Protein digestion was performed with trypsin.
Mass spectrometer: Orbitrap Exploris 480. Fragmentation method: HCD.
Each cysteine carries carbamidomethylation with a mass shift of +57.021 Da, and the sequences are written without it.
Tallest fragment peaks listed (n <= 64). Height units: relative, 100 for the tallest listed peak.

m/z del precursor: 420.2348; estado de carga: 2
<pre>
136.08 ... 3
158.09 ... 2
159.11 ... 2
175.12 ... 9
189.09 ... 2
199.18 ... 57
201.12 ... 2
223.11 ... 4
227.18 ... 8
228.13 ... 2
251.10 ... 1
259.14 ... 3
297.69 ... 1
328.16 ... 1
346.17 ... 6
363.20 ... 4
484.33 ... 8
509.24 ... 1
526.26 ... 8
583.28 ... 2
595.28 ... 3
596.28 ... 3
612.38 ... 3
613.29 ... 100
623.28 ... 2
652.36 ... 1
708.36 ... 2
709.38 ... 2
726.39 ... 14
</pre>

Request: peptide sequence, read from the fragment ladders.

At charge 2+, a precursor m/z of 420.2348 gives a neutral mass of 838.455 Da.

y-ion ladder, read starting at the C-terminus, from H2O plus a proton (19.018):
y1 175.12: +156.10 = R
y3 363.20: +188.08 = a gap, perhaps G + M, or S + T
y4 526.26: +163.06 = Y
y5 613.29: +87.03 = S
Spacing between the final y ion and MH+: 226.17 = possibly L/I + L/I

Sequence with mass gaps: [226.17 Da]SY[188.08 Da]R.

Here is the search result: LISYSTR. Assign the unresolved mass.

The gap of 226.17 is LI, calculated 226.168.
The gap of 188.08 is ST, calculated 188.080.
Its calculated mass is 838.455 Da, and the precursor gives 838.455.

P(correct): 99%
Labelled peaks:
mz,ion
136.08,Y immonium
158.09,y1-NH3
175.12,y1
189.09,int ST
199.18,a2
201.12,int IS
223.11,int SY-CO
227.18,b2
251.10,int SY
259.14,y2-NH3
346.17,y3-NH3
363.20,y3
509.24,y4-NH3
526.26,y4
595.28,y5-H2O
613.29,y5
708.36,y6-H2O